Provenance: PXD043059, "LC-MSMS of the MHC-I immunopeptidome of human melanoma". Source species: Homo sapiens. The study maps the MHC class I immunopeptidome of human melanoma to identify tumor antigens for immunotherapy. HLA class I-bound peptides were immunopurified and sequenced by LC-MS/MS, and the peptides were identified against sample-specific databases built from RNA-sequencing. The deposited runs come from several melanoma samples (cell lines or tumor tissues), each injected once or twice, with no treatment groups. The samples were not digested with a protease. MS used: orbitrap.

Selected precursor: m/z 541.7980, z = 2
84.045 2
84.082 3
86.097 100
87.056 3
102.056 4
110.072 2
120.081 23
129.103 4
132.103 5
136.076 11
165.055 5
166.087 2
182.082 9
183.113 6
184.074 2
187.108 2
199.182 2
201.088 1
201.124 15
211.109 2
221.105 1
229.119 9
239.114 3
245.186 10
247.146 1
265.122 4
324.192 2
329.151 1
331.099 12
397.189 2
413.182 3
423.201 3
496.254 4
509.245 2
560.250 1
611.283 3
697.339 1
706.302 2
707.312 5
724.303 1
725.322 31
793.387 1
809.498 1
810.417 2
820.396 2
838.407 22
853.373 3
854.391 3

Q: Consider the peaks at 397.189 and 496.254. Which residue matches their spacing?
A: The gap comes to 99.065. The residue that fits is valine (V), residue mass 99.068.

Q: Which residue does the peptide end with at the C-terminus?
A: Leucine or isoleucine, symbol L/I.

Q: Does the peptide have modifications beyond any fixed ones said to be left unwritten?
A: No.

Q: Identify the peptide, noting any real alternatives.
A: THSAVDNILL (0.99)

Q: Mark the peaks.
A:
m/z 86.097: Imm-L/I
m/z 87.056: Imm-N
m/z 110.072: Imm-H
m/z 132.103: y(1)
m/z 221.105: b(2)-H2O
m/z 239.114: b(2)
m/z 245.186: y(2)
m/z 397.189: b(4)
m/z 496.254: b(5)
m/z 611.283: b(6)
m/z 707.312: b(7)-H2O
m/z 725.322: b(7)
m/z 810.417: a(8)
m/z 820.396: b(8)-H2O
m/z 838.407: b(8)

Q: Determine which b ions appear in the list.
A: b2, b4, b5, b6, b7 and b8.

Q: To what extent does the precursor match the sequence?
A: Using the theoretical m/z of 541.7957, one obtains an error of +4.3 ppm.